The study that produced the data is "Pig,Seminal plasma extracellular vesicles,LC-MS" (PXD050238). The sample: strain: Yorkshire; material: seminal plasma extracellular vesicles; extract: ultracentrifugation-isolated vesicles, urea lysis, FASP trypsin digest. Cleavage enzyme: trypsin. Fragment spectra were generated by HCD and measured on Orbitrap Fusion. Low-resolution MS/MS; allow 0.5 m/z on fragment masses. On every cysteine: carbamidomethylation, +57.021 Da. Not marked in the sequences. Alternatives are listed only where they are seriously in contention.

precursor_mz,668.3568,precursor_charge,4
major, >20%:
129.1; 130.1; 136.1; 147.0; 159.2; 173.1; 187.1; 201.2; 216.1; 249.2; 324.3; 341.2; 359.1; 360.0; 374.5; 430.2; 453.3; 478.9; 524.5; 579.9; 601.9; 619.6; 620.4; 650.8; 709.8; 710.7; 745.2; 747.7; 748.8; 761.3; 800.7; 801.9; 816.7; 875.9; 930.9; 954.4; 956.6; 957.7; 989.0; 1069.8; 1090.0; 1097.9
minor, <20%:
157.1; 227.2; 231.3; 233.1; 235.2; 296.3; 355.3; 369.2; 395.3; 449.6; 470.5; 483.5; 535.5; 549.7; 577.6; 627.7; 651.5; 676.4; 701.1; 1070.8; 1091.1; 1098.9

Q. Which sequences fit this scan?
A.
  HWEASTEDLLASQITLQPIRPHK | 99%

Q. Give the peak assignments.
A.
y1 147.0
y5 650.8
y6 747.7
y6 2+ 374.5
y7 875.9
y8 989.0
y9 1090.0
y12 2+ 709.8
y13 2+ 745.2
y14 2+ 801.9
b2 324.3
b3 453.3
b4 524.5
b8 956.6
b8 2+ 478.9
b9 1069.8
b9 2+ 535.5
b11 2+ 627.7
a2 296.3
immonium W 159.2
y6 iso1 748.8
b8 iso1 957.7
b9 iso1 1070.8
y9 iso1 1091.1

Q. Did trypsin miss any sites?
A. None.

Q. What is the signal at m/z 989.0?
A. Assignment for m/z 989.0: y8, i.e. the last 8 residues (LQPIRPHK), charge 1+.

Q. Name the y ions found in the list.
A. y1, y5, y6, y7, y8, y9, y12, y13 and y14.